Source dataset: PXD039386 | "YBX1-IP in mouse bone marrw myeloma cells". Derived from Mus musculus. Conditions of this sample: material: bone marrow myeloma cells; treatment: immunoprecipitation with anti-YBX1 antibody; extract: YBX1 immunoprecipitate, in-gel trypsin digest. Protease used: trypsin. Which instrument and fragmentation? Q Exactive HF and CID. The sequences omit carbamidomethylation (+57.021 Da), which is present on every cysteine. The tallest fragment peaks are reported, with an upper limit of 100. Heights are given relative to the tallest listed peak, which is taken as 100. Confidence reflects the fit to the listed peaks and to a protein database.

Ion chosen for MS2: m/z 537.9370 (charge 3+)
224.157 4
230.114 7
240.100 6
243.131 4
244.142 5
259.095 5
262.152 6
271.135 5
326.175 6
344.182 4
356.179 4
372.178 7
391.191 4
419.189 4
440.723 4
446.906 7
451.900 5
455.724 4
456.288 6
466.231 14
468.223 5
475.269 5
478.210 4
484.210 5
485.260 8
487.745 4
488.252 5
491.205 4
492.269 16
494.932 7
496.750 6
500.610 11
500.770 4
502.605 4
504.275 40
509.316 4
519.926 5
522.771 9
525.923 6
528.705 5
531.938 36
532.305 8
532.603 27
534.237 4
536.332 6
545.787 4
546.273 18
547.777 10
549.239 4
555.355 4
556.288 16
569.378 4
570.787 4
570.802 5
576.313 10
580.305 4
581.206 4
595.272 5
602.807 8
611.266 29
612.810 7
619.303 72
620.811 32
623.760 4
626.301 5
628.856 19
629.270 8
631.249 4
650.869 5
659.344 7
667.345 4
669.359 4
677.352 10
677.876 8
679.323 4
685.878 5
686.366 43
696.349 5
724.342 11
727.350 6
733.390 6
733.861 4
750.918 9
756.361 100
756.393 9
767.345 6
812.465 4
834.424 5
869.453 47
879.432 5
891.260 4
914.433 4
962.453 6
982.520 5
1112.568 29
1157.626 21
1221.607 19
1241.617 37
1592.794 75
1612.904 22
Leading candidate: QELEEILHDLESR isolated at M+1
Assignment confidence: 90%
Chemical formula: C68H111N19O26
Monoisotopic mass: 1609.7948 Da
Matched intensity: 38%
Bond coverage: 10 of 12
Protein: Myosin-10 (Myh10, Q61879)
Location: 918-930
Measured neutral mass: 1610.789 Da (M+1 peak)
Explained peaks: [(262.15, "y2"), (391.19, "y3"), (504.28, "y4"), (619.30, "y5"), (756.36, "y6"), (869.45, "y7"), (982.52, "y8"), (556.29, "y9++"), (620.81, "y10++"), (677.35, "y11++"), (451.90, "y11+++"), (629.27, "b5"), (496.75, "b8++"), (244.14, "y2-H2O"), (547.78, "y9-NH3++"), (240.10, "b2-H2O"), (611.27, "b5-H2O"), (724.34, "b6-H2O"), (487.75, "b8-H2O++"), (230.11, "a2"), (372.18, "internal ELE"), (485.26, "internal LEEI")]